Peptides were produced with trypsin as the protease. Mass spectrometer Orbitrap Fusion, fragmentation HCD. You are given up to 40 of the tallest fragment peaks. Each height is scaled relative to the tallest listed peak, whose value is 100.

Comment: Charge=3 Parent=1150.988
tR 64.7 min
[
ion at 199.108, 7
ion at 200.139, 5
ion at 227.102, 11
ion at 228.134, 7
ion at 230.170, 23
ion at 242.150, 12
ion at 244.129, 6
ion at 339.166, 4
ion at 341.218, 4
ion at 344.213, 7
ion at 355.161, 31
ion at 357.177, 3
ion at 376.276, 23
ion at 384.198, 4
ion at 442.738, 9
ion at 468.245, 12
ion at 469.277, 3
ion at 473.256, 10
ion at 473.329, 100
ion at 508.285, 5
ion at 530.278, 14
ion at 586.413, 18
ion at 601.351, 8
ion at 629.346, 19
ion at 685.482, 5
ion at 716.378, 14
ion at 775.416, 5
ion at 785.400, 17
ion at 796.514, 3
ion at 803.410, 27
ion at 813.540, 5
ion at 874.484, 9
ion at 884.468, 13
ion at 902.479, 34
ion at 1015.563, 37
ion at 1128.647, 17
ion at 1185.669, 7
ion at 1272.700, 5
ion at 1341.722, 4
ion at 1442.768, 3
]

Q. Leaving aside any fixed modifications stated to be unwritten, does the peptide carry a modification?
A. Yes; a TMT 6/10/11-plex tag on the N-terminus and a TMT 6/10/11-plex tag on K29.

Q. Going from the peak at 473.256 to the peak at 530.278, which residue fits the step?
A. The separation is 57.022, consistent with glycine (G) at residue mass 57.021.

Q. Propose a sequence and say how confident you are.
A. {"(+229.16)-NEGVSSVLLGSSTPEQLIENLGAIQVLPK(+229.16)": "firm, 99%"}

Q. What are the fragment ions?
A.
y1	376.276
y2	473.329
y3	586.413
y4	685.482
y5	813.540
b1	344.213
b2	473.256
b3	530.278
b4	629.346
b5	716.378
b6	803.410
b7	902.479
b8	1015.563
b9	1128.647
b10	1185.669
b11	1272.700
y5-NH3	796.514
b6-H2O	785.400
b7-H2O	884.468
b12-H2O	1341.722
b13-H2O	1442.768
a4	601.351
a6	775.416
a7	874.484
TP internal	199.108
NL-CO internal	200.139
PE internal	227.102
NL internal	228.134
QL internal	242.150
GVS internal	244.129
IEN-H2O internal	339.166
IQV internal	341.218
PEQ internal	355.161
IEN internal	357.177
PEQL internal	468.245
tag ion	230.170

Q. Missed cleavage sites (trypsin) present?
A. None.

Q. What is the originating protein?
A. Voltage-gated potassium channel subunit beta-1 (Kcnab1, P63144), residues 348 to 376.

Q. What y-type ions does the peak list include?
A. y1, y2, y3, y4 and y5.